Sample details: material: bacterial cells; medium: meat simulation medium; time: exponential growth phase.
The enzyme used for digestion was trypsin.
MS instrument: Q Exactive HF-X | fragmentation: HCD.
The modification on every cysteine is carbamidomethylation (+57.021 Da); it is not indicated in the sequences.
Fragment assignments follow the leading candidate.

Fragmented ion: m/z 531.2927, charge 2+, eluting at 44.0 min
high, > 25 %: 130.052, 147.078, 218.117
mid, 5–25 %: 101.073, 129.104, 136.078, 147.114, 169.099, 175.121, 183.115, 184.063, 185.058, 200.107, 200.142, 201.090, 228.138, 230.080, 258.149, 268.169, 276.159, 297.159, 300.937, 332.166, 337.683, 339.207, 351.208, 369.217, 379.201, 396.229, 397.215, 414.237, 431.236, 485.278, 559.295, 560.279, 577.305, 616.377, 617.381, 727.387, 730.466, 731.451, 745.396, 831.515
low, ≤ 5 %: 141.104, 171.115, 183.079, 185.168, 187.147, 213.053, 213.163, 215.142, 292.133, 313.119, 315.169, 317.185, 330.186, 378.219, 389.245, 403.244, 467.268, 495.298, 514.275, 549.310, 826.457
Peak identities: y1 147.078 | y2 218.117 | y3 317.185 | y5 485.278 | b2 228.138 | b3 315.169 | b4 414.237 | b5 577.305 | b7 745.396 | y1-NH3 130.052 | y2-H2O 200.107 | y2-NH3 201.090 | b3-H2O 297.159 | b4-H2O 396.229 | b4-NH3 397.215 | b5-H2O 559.295 | b5-NH3 560.279 | b7-H2O 727.387 | b8-H2O 826.457 | a1 101.073 | a2 200.142 | a5 549.310 | PA-CO internal 141.104 | PA internal 169.099 | AV internal 171.115 | PAV internal 268.169 | YPA internal 332.166 | PAVA internal 339.207 | VYPA internal 431.236 | imm(Y) 136.078
First choice: QVSVYPAVAQ
Posterior probability: 99%
Modified residues: none
Explained intensity: 71%
Backbone bonds with an ion: 7 of 9
Precursor neutral mass: 1060.571 Da
Residues the ladder does not order: Q1-V2, P6-A7